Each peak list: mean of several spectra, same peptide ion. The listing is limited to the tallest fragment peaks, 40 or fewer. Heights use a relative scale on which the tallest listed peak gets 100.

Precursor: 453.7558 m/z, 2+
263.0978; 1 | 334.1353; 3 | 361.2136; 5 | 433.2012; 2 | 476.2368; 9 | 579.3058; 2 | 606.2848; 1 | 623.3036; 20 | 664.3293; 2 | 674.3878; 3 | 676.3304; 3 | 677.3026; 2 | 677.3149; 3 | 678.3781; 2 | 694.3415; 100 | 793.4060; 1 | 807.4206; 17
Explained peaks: 361.2136 [y3 +VSR], 476.2368 [y4 +D], 623.3036 [y5 +F], 694.3415 [y6 +A], 807.4206 [y7 +I], 606.2848 [y5-NH3], 676.3304 [y6-H2O], 677.3149 [y6-NH3], 263.0978 [internal FD], 334.1353 [internal AFD], 433.2012 [internal AFDV]
Top hit: VIAFDVSR, confident, 99%
Formula: C41H67N11O12
Calculated monoisotopic mass: 905.4971 Da
Backbone bonds with an ion: 5 of 7

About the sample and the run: Origin (species): Zea mays. The spectra were recorded with CID fragmentation.